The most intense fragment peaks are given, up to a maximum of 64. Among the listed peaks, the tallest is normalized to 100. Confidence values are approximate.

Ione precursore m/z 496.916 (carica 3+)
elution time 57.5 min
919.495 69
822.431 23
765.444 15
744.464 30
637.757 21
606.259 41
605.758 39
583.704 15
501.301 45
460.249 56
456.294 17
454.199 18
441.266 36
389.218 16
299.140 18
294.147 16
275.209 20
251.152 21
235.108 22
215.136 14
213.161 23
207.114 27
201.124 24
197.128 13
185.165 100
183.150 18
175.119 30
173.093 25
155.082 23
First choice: ATAYYPSSFPEKK 0.90
PTMs: none | Molecular formula: C70H101N15O21 | Calculated monoisotopic mass: 1487.7296 Da | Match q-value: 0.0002
Labelled peaks:
919.495 69 y8+
822.431 23 y7+
765.444 15 ?
744.464 30 ?
637.757 21 ?
606.259 41 ?
605.758 39 ?
583.704 15 ?
501.301 45 y4+
460.249 56 y8++
456.294 17 ?
454.199 18 ?
441.266 36 ?
389.218 16 ?
299.140 18 ?
294.147 16 ?
275.209 20 y2+
251.152 21 y4++
235.108 22 ?
215.136 14 ?
213.161 23 ?
207.114 27 ?
201.124 24 ?
197.128 13 ?
185.165 100 ?
183.150 18 ?
175.119 30 ?
173.093 25 b2+
155.082 23 b2-H2O+

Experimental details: Organism: Mus musculus. Protease: trypsin. The peptide ions were fragmented by HCD; the mass spectrometer was Orbitrap Exploris 480.